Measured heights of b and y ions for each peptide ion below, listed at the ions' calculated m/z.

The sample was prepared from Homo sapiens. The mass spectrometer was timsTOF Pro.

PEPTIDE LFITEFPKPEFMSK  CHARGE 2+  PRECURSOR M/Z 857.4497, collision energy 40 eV
475.292/1.00 <b4>;
751.403/0.90 <b6>;
261.160/0.85 <b2>;
234.145/0.84 <y2>;
738.349/0.76 <y6>;
963.497/0.67 <y8>;
604.334/0.60 <b5>;
866.444/0.56 <y7>;
1340.656/0.47 <y11>;
512.254/0.44 <y4>;
374.244/0.42 <b3>;
365.185/0.38 <y3>;
1110.565/0.36 <y9>;
1239.608/0.36 <y10>;
641.296/0.25 <y5>;
1453.740/0.25 <y12>;
1480.755/0.24 <b12>;
976.550/0.11 <b8>;
848.455/0.10 <b7>

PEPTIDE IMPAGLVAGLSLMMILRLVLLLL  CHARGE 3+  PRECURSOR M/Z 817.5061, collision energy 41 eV
245.132/1.00 <b2>;
358.270/0.71 <y3>;
583.327/0.62 <b6>;
1065.776/0.59 <y9>;
952.692/0.54 <y8>;
471.354/0.42 <y4>;
884.506/0.42 <b17 2+>;
753.433/0.37 <b8>;
682.396/0.29 <b7>

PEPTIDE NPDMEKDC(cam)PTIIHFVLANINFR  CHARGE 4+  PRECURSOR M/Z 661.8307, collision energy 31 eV
734.394/1.00 <y6>;
663.357/0.96 <y5>;
587.213/0.75 <b5>;
424.243/0.65 <y7 2+>;
847.478/0.61 <y7>;
436.230/0.55 <y3>;
327.130/0.54 <b3>;
776.350/0.50 <b13 2+>;
495.686/0.46 <b8 2+>;
549.314/0.46 <y4>;
728.925/0.46 <y12 2+>;
594.737/0.41 <b10 2+>;
849.884/0.41 <b14 2+>;
907.990/0.35 <y15 2+>;
991.479/0.35 <b17 2+>;
707.821/0.30 <b12 2+>;
990.366/0.25 <b8>;
946.547/0.21 <y8>;
779.449/0.20 <y13 2+>;
615.841/0.17 <y10 2+>;
827.975/0.10 <y14 2+>

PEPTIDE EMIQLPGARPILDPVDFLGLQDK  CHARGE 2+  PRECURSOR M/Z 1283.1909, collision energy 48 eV
820.456/1.00 <y7>;
502.233/0.89 <b4>;
935.483/0.74 <y8>;
560.304/0.60 <y5>;
615.317/0.56 <b5>;
390.198/0.30 <y3>;
1131.604/0.27 <y10>;
673.388/0.15 <y6>;
1434.777/0.12 <b13>